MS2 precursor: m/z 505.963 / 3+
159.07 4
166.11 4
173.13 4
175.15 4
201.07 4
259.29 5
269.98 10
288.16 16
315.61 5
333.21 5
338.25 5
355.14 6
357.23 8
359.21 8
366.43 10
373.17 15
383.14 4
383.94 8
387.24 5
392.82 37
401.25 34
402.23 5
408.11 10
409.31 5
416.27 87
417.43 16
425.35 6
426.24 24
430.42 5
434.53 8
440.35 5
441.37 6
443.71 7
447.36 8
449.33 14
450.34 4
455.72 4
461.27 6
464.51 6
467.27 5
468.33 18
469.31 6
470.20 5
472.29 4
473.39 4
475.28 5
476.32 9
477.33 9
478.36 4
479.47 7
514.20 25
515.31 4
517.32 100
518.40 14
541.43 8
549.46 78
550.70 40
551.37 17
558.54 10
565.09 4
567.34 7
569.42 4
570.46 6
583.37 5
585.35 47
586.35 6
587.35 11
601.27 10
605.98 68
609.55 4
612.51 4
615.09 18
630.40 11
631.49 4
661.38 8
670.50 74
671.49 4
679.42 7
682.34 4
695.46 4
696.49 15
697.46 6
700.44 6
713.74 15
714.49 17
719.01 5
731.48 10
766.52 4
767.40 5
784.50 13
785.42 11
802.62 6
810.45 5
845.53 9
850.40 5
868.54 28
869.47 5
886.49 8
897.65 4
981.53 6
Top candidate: ASEIISIATLTGAIR
Probability correct: 99%
Chemical formula: C66H118N18O22
Monoisotopic mass: 1514.8668 Da
Intensity explained: 55%
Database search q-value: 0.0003
Order not shown by the fragments: A1-S2, E3-I4, I7-A8, A13-I14
Ions assigned:
159.07	b2
175.15	y1
288.16	b3 or y2
359.21	y3
366.43	y7^2
373.17	a4
392.82	y8-H2O^2 or b8^2
401.25	b4
402.23	b4 M+1
416.27	y4
417.43	y4 M+1
449.33	y9-H2O^2
514.20	b5
515.31	b5 M+1
517.32	y5
518.40	y5 M+1
549.46	y11-H2O^2
558.54	y11^2
601.27	b6
605.98	b13-H2O^2 or y12-H2O^2
615.09	y12^2 or b13^2
630.40	y6
631.49	y6 M+1
670.50	y13-H2O^2
679.42	y13^2
731.48	y7
767.40	b8-H2O
784.50	y8-H2O
886.49	b9
981.53	b10-H2O

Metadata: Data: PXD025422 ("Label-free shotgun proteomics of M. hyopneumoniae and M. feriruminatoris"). The study's record names Mesomycoplasma hyopneumoniae 232 and Mycoplasma feriruminatoris. The digest was prepared with trypsin. Mass spectrometer LTQ Orbitrap Velos, fragmentation CID. Expect fragment mass errors of up to 0.5 m/z.